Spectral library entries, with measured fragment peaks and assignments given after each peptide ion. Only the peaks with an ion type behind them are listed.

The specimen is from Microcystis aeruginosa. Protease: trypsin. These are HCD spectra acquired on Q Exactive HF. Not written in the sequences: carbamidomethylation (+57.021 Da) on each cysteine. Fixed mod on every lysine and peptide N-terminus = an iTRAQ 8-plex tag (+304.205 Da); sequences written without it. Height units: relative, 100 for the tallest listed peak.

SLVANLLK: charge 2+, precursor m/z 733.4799
305.207 ... 38% [tag ion]
392.240 ... 71% [b1]
451.314 ... 100% [y1]
477.331 ... 22% [a2]
487.315 ... 29% [b2-H2O]
505.324 ... 58% [b2]
564.397 ... 31% [y2]
576.397 ... 20% [a3]
604.392 ... 65% [b3]
675.432 ... 28% [b4]
789.471 ... 68% [b5]
862.565 ... 21% [y5]
902.556 ... 38% [b6]
1015.636 ... 21% [b7]
Certainty: 99%

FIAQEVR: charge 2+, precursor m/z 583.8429
158.092 ... 29% [y1-NH3]
175.119 ... 100% [y1]
274.187 ... 62% [y2]
452.277 ... 43% [b1]
565.362 ... 24% [b2]
602.325 ... 24% [y5]
715.411 ... 31% [y6]
Certainty: 95%

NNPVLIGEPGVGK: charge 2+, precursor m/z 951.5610
305.208 ... 42% [tag ion]
419.248 ... 60% [b1]
451.312 ... 29% [y1]
508.333 ... 28% [y2]
516.264 ... 25% [b2-NH3]
533.294 ... 81% [b2]
630.344 ... 35% [b3]
701.416 ... 23% [a4]
729.410 ... 38% [b4]
761.476 ... 100% [y5]
842.511 ... 41% [b5]
947.540 ... 50% [y7]
955.585 ... 42% [b6]
1173.703 ... 12% [y9]
Certainty: 99%

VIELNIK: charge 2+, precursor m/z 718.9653
228.134 ... 7% [LN internal]
243.134 ... 4% [IE internal]
305.209 ... 27% [tag ion]
339.166 ... 4% [ELN-H2O internal]
357.177 ... 5% [ELN internal]
376.283 ... 17% [a1]
404.277 ... 100% [b1]
451.314 ... 40% [y1]
470.261 ... 4% [IELN internal]
517.362 ... 26% [b2]
564.400 ... 11% [y2]
618.406 ... 4% [a3]
646.404 ... 38% [b3]
678.442 ... 12% [y3]
759.488 ... 12% [b4]
791.520 ... 8% [y4]
873.530 ... 28% [b5]
920.573 ... 6% [y5]
986.615 ... 10% [b6]
1033.651 ... 15% [y6]
Certainty: 99%

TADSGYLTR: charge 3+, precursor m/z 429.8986
136.076 ... 100% [imm(Y)]
158.092 ... 15% [y1-NH3]
175.119 ... 41% [y1]
258.156 ... 71% [y2-H2O]
371.240 ... 28% [y3-H2O]
406.257 ... 16% [b1]
592.321 ... 16% [b3]
609.337 ... 10% [y5]
Certainty: 98%